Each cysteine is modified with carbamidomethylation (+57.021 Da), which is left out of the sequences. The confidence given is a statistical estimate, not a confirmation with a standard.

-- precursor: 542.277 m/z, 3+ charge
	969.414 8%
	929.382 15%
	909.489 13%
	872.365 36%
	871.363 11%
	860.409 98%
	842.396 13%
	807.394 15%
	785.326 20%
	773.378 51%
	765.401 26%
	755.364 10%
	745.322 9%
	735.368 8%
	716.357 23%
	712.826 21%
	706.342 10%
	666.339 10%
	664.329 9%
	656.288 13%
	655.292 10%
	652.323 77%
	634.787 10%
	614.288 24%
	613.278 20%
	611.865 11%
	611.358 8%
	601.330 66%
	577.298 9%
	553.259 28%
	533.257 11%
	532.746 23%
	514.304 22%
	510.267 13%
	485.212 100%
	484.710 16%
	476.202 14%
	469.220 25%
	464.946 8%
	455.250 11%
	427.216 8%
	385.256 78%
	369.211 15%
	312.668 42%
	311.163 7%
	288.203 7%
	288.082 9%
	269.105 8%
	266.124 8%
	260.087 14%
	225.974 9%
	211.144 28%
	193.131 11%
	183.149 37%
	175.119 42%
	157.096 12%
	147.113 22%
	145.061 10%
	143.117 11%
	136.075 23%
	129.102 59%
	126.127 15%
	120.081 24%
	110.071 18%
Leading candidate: GVMHQVLSGDSEPLR 0.99
Molecular formula: C68H113N21O23S; Share of listed intensity explained: 51%; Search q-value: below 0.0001; Order not shown by the fragments: G1-V2, M3-Q5, S11-E12
What each peak is: H immonium at 110.071, a(2) at 129.102, int SG at 145.061, b(2) at 157.096, y(1) at 175.119, int PL-CO at 183.149, y(3)²⁺ at 193.131, int PL at 211.144, int SGD at 260.087, int HQ at 266.124, int MH at 269.105, y(2) at 288.203, y(3) at 385.256, int SEPL at 427.216, b(5) at 553.259, y(5) at 601.330, b(6) at 652.323, y(6) at 716.357, y(7)-H2O at 755.364, b(7) at 765.401, y(7) at 773.378, y(8)-H2O at 842.396, y(8) at 860.409

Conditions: Sample origin: Scophthalmus maximus. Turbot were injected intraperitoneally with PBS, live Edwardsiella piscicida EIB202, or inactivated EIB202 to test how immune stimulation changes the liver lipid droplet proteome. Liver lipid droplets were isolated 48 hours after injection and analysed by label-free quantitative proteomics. Recorded for this sample: material: liver lipid droplets; time: 48 hours post-injection; treatment: PBS injection (control). The peptides come from proteins digested with trypsin. Fragmentation was carried out by HCD, with Q Exactive HF as the instrument.